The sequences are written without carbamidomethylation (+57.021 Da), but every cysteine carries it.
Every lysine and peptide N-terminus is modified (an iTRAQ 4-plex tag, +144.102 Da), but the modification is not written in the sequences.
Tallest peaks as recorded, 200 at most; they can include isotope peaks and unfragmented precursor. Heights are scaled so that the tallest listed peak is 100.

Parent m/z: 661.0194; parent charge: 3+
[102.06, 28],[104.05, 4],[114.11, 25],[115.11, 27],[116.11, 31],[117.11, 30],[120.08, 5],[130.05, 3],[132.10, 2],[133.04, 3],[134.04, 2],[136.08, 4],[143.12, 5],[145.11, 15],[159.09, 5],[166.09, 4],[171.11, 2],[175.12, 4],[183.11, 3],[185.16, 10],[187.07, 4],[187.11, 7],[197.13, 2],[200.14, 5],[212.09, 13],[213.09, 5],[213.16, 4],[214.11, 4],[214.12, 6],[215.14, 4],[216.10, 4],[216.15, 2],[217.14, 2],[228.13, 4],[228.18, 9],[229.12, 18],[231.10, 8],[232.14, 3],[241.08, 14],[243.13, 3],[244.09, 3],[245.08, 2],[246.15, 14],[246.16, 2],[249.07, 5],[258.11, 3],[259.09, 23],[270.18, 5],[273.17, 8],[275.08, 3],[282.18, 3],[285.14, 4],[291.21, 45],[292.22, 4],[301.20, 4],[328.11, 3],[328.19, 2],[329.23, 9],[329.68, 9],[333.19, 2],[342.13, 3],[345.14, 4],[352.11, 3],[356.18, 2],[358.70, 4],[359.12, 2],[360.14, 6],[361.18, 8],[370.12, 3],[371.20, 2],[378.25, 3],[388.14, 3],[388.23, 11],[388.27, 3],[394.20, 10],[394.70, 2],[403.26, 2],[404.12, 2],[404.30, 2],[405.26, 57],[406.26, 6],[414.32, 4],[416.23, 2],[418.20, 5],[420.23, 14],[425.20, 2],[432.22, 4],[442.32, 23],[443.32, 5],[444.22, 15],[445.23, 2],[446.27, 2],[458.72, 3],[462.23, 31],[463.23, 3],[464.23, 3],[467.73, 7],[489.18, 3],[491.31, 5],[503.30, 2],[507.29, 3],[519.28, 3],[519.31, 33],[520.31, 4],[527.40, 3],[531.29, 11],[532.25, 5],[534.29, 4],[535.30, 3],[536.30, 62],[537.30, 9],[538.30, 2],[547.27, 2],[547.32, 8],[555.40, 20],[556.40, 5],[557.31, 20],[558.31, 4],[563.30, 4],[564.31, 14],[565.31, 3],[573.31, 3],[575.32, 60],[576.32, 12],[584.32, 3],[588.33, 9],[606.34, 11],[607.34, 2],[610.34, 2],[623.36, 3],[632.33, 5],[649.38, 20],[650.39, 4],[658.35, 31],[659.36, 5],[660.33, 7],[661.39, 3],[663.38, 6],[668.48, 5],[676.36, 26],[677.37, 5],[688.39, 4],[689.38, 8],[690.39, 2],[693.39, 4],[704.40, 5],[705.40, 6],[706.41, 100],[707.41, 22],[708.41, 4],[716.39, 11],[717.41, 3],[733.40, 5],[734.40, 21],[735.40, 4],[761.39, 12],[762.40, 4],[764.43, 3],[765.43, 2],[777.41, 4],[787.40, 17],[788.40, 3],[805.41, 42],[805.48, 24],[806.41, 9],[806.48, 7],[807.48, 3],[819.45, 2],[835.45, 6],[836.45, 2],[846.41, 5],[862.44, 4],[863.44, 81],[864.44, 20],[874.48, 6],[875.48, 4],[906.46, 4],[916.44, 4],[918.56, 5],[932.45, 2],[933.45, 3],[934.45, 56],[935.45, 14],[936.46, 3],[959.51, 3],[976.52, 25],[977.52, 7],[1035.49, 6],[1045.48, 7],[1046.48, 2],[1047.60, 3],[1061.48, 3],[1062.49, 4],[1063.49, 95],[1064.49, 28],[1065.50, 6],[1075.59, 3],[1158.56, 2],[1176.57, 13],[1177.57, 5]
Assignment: SETITEEELVGLMNK
Chance of being right: 0.99
Competing matches: n/a
Formula: C79[13C]6H145N19[15N]2O30S
Mass error: +1.8 ppm
Bonds covered: 14 of 14
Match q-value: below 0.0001
Observed mass: 1980.036 Da
Residues the ladder does not order: none
Fragment matches:
102.06: immonium E
104.05: immonium M
114.11: reporter
115.11: reporter
116.11: reporter
117.11: reporter
143.12: internal GL-CO
145.11: cleaved tag
171.11: internal GL
185.16: internal LV-CO
197.13: internal TI-H2O
213.09: internal ET-H2O
213.16: internal LV
215.14: internal TI
231.10: internal ET
232.14: b1+
241.08: internal EE-H2O
243.13: internal EL
259.09: internal EE
270.18: internal LVG
291.21: y1+
292.22: y1+ isotope
333.19: a2+
342.13: internal TEE-H2O
360.14: internal TEE
361.18: b2+
370.12: internal EEE-H2O
388.14: internal EEE
388.23: y2-NH3+
405.26: y2+
406.26: y2+ isotope
444.22: b3-H2O+
445.23: internal ETIT
462.23: b3+
463.23: b3+ isotope
489.18: internal TEEE
519.28: y3-NH3+
536.30: y3+
537.30: y3+ isotope
547.32: a4+
557.31: b4-H2O+
558.31: b4-H2O+ isotope
575.32: b4+
576.32: b4+ isotope
649.38: y4+
650.39: y4+ isotope
658.35: b5-H2O+
659.36: b5-H2O+ isotope
676.36: b5+
677.37: b5+ isotope
689.38: y5-NH3+
690.39: y5-NH3+ isotope
706.41: y5+
707.41: y5+ isotope
708.41: y5+ 2nd isotope
777.41: a6+
787.40: b6-H2O+
788.40: b6-H2O+ isotope
805.41: b6+
805.48: y6+
806.41: b6+ isotope
806.48: y6+ isotope
807.48: y6+ 2nd isotope
906.46: a7+
916.44: b7-H2O+
918.56: y7+
934.45: b7+
935.45: b7+ isotope
936.46: b7+ 2nd isotope
1035.49: a8+
1045.48: b8-H2O+
1046.48: b8-H2O+ isotope
1047.60: y8+
1063.49: b8+
1064.49: b8+ isotope
1065.50: b8+ 2nd isotope
1158.56: b9-H2O+
1176.57: b9+
1177.57: b9+ isotope

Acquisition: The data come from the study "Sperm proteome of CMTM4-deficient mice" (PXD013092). The sample is from Mus musculus. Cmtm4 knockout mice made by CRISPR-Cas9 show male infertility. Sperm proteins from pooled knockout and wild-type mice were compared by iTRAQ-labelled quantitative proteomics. Sample conditions: material: sperm; itraq mix: Cmtm4 knockout and wild type. The digest was prepared with trypsin. These spectra were measured on Q Exactive.